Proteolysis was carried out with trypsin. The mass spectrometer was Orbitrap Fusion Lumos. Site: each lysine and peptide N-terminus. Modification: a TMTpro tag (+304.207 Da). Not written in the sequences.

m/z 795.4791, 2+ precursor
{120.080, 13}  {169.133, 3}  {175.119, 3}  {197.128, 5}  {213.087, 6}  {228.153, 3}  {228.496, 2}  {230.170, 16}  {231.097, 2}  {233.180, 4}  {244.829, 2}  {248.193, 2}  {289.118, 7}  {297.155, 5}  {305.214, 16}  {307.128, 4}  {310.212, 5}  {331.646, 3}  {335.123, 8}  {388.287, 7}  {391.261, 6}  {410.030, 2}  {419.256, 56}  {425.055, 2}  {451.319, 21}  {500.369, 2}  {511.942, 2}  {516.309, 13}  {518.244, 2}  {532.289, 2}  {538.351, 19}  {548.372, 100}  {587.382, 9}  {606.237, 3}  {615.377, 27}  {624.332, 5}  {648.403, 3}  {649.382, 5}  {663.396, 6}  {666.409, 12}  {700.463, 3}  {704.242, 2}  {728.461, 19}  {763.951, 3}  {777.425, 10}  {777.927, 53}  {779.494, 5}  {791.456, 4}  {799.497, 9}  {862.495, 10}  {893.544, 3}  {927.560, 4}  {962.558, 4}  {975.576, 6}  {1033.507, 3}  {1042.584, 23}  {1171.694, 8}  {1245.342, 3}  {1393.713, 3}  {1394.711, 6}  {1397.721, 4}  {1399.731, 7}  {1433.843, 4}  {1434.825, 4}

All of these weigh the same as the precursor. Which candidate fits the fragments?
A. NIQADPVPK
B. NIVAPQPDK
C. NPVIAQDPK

The answer is C, NPVIAQDPK. b and y ions that find a matching peak: 5 for A, 7 for B and 14 for C.

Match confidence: 99%
Identified fragments:
169.133,int(PV-28)
197.128,int(PV)
213.087,int(DP)
305.214,cleaved tag
310.212,int(PVI)
391.261,a1
419.256,b1
451.319,y1
516.309,b2
548.372,y2
587.382,a3
615.377,b3
624.332,int(PVIAQD)
663.396,y3
700.463,a4
728.461,b4
791.456,y4
799.497,b5
862.495,y5
927.560,b6
975.576,y6
1042.584,b7
1171.694,y8